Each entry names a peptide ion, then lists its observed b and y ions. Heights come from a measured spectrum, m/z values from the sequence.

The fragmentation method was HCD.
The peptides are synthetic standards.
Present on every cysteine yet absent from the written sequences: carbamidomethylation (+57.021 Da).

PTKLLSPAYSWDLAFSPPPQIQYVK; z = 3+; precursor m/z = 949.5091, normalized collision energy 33
- 1069.60=999 <y9>
- 972.55=679 <y8>
- 486.78=360 <y8++>
- 875.50=350 <y7>
- 535.31=320 <y9++>
- 1156.64=250 <y10>
- 640.40=220 <b6>
- 327.20=180 <b3>
- 680.35=170 <b12++>
- 537.30=130 <y4>
- 553.37=130 <b5>
- 440.29=120 <b4>
- 438.25=100 <y7++>
- 650.39=90 <y5>
- 971.56=90 <b9>
- 1303.70=90 <y11>
- 147.11=80 <y1>
- 808.49=70 <b8>
- 1359.69=70 <b12>
- 1058.59=60 <b10>
- 246.18=50 <y2>
- 1374.74=50 <y12>
- 199.11=40 <b2>
- 409.24=40 <y3>
- 778.45=30 <y6>
- 1543.82=30 <b14>
- 529.80=20 <b10++>
- 737.46=20 <b7>
- 578.82=10 <y10++>
- 1244.67=10 <b11>
- 1472.78=10 <b13>
- 1777.92=10 <b16>

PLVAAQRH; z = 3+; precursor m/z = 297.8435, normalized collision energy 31
- 582.31=999 <y5>
- 511.27=440 <y4>
- 156.08=280 <y1>
- 211.14=210 <b2>
- 440.24=210 <y3>
- 291.66=180 <y5++>
- 681.38=150 <y6>
- 256.14=120 <y4++>
- 310.21=100 <b3>
- 312.18=100 <y2>
- 341.19=50 <y6++>
- 381.25=40 <b4>
- 220.62=20 <y3++>

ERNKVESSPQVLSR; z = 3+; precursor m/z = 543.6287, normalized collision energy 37
- 699.41=999 <y6>
- 474.30=519 <y4>
- 350.21=460 <y6++>
- 602.36=420 <y5>
- 375.24=290 <y3>
- 873.48=250 <y8>
- 528.29=210 <b4>
- 786.45=140 <y7>
- 175.12=130 <y1>
- 930.46=130 <b8>
- 1002.52=120 <y9>
- 314.18=100 <b5++>
- 756.40=100 <b6>
- 262.15=90 <y2>
- 400.19=90 <b3>
- 378.70=70 <b6++>
- 627.36=70 <b5>
- 286.15=50 <b2>
- 422.22=40 <b7++>
- 465.74=40 <b8++>
- 843.43=40 <b7>
- 578.29=30 <b10++>
- 514.26=20 <b9++>
- 1155.58=20 <b10>
- 393.73=10 <y7++>

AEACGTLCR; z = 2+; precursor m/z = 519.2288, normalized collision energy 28
- 837.37=999 <y7>
- 606.30=969 <y5>
- 201.09=839 <b2>
- 766.33=609 <y6>
- 419.19=370 <y7++>
- 383.67=280 <y6++>
- 272.12=240 <b3>
- 448.23=160 <y3>
- 549.28=140 <y4>
- 335.15=120 <y2>
- 175.12=60 <y1>
- 432.15=60 <b4>
- 483.71=30 <y8++>
- 966.41=20 <y8>
- 590.22=10 <b6>

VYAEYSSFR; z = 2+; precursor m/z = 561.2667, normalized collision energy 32
- 859.39=999 <y7>
- 263.14=390 <b2>
- 659.31=370 <y5>
- 788.36=300 <y6>
- 496.25=170 <y4>
- 1022.46=170 <y8>
- 334.18=90 <b3>
- 175.12=60 <y1>
- 409.22=50 <y3>
- 322.19=20 <y2>
- 463.22=20 <b4>

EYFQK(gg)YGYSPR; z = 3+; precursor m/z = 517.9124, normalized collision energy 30
- 579.29=999 <y5>
- 742.35=430 <y6>
- 359.20=260 <y3>
- 522.27=260 <y4>
- 272.17=110 <y2>
- 492.75=110 <y7++>
- 630.31=70 <y9++>
- 984.49=70 <y7>
- 293.11=60 <b2>
- 175.12=40 <y1>
- 261.64=30 <y4++>
- 371.68=20 <y6++>
- 440.18=20 <b3>
- 556.78=20 <y8++>
- 180.11=10 <y3++>
- 568.24=10 <b4>
- 810.38=10 <b5>

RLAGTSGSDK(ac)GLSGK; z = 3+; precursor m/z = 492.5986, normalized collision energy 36
- 461.27=999 <y5>
- 291.17=939 <y3>
- 398.25=440 <b4>
- 631.38=440 <y6>
- 204.13=400 <y2>
- 499.30=380 <b5>
- 643.35=370 <b7>
- 746.40=290 <y7>
- 845.41=270 <b9>
- 341.23=240 <b3>
- 147.11=220 <y1>
- 586.33=210 <b6>
- 404.25=190 <y4>
- 833.44=140 <y8>
- 270.19=130 <b2>
- 890.46=130 <y9>
- 1072.54=110 <b11>
- 316.19=80 <y6++>
- 730.38=70 <b8>
- 373.71=30 <y7++>
- 977.49=30 <y10>
- 1015.52=10 <b10>

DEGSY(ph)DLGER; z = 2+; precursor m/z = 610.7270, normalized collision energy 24
- 488.69=999 <y8++>
- 976.38=789 <y8>
- 245.08=380 <b2>
- 832.32=250 <y6>
- 361.18=230 <y3>
- 919.36=180 <y7>
- 589.29=140 <y5>
- 302.10=120 <b3>
- 474.27=90 <y4>
- 460.18=70 <y7++>
- 553.21=70 <y9++>
- 175.12=60 <y1>
- 389.13=50 <b4>
- 304.16=30 <y2>
- 860.27=30 <b7>
- 747.19=20 <b6>
- 1046.34=20 <b9>
- 632.16=10 <b5>

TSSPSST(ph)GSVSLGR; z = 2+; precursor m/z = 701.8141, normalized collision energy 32
- 564.26=999 <y11++>
- 675.38=420 <y7>
- 607.77=250 <y12++>
- 1127.51=220 <y11>
- 432.26=210 <y4>
- 1030.46=210 <y10>
- 531.32=130 <y5>
- 232.14=110 <y2>
- 943.42=100 <y9>
- 618.36=90 <y6>
- 175.12=80 <y1>
- 189.09=70 <b2>
- 345.22=50 <y3>

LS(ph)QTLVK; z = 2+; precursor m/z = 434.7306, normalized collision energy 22
- 755.37=999 <y6>
- 147.11=949 <y1>
- 588.37=549 <y5>
- 246.18=440 <y2>
- 460.31=350 <y4>
- 281.09=330 <b2>
- 359.27=190 <y3>
- 510.20=70 <b4>
- 294.69=30 <y5++>
- 623.28=30 <b5>
- 722.35=20 <b6>
- 409.15=10 <b3>

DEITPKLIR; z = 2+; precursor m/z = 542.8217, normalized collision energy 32
- 626.43=999 <y5>
- 245.08=649 <b2>
- 727.48=509 <y6>
- 364.24=280 <y6++>
- 313.72=230 <y5++>
- 358.16=190 <b3>
- 840.57=190 <y7>
- 420.79=140 <y7++>
- 459.21=140 <b4>
- 175.12=100 <y1>
- 485.31=90 <y8++>
- 401.29=60 <y3>
- 529.38=50 <y4>
- 288.20=30 <y2>
- 265.19=10 <y4++>

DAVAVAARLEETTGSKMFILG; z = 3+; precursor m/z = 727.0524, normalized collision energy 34
- 286.14=999 <b3>
- 187.07=949 <b2>
- 357.18=749 <b4>
- 189.12=659 <y2>
- 939.47=370 <b18++>
- 947.51=310 <y18++>
- 862.46=260 <y16++>
- 911.99=250 <y17++>
- 996.55=240 <b10>
- 865.94=230 <b17++>
- 664.35=210 <b13++>
- 1125.59=210 <b11>
- 1226.64=160 <b12>
- 456.25=150 <b5>
- 852.46=150 <y8>
- 754.42=140 <b8>
- 527.28=130 <b6>
- 867.50=130 <b9>
- 826.94=120 <y15++>
- 592.30=110 <y11++>
- 997.04=100 <y19++>
- 795.44=70 <y7>
- 1327.69=70 <b13>
- 563.30=60 <b11++>
- 1384.71=60 <b14>
- 598.32=50 <b7>
- 613.82=50 <b12++>

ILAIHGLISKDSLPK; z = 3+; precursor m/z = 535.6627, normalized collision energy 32
- 689.91=999 <y13++>
- 597.85=759 <y11++>
- 746.45=470 <y14++>
- 244.17=420 <y2>
- 227.18=240 <b2>
- 654.39=190 <y12++>
- 1057.63=160 <y10>
- 774.44=130 <y7>
- 147.11=120 <y1>
- 298.21=100 <b3>
- 887.52=100 <y8>
- 444.28=90 <y4>
- 529.32=80 <y10++>
- 605.38=80 <b6>
- 718.46=70 <b7>
- 559.31=60 <y5>
- 624.87=30 <b12++>
- 687.40=30 <y6>
- 1000.60=30 <y9>
- 1194.68=30 <y11>
- 1248.73=30 <b12>
- 387.72=20 <y7++>
- 831.55=20 <b8>
- 344.21=10 <y6++>
- 548.36=10 <b5>

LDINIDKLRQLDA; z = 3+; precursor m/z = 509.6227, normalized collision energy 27
- 707.39=999 <y12++>
- 649.88=500 <y11++>
- 593.33=220 <y10++>
- 229.12=140 <b2>
- 605.35=90 <b10++>
- 719.41=70 <b12++>
- 536.31=60 <y9++>
- 205.08=30 <y2>
- 958.53=30 <y8>
- 456.25=20 <b4>
- 479.77=20 <y8++>
- 602.33=20 <y5>
- 715.41=20 <y6>
- 843.50=20 <y7>
- 342.20=10 <b3>
- 422.26=10 <y7++>
- 661.89=10 <b11++>
- 1071.62=10 <y9>